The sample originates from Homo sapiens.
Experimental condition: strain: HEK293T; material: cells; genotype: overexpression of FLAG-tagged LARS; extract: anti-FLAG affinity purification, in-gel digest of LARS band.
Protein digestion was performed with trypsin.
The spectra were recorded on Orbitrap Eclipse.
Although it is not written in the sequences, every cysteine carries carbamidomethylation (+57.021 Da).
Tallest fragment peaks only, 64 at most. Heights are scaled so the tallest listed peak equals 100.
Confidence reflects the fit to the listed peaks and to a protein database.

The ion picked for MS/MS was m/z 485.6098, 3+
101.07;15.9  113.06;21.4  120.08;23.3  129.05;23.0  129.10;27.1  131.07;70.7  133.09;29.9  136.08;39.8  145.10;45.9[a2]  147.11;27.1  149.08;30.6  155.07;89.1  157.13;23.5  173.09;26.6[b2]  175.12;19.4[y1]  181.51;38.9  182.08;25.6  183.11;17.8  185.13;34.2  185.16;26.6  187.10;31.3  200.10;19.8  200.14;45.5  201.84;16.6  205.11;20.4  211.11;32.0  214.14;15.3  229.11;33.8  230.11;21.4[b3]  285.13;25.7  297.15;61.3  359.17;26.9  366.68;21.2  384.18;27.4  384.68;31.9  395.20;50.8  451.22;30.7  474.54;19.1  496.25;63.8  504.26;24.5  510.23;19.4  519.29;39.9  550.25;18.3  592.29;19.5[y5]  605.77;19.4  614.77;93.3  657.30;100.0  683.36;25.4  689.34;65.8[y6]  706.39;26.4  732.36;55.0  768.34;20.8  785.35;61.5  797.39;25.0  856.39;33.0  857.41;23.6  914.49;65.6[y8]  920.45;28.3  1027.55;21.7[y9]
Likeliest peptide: TAGVVLPKPVGTCR - 90%
Modified residues: only the fixed ones | Molecular formula: C63H111N19O18S | Calculated mass: 1453.8075 Da | Intensity explained: 14% | Cleavages seen: 7 of 13 | Protein: Glycylpeptide N-tetradecanoyltransferase 1 (NMT1, P30419) | Protein positions: 282-295 | Organism: Homo sapiens | Observed mass: 1453.808 Da | Peptide ends: one end was not made by the enzyme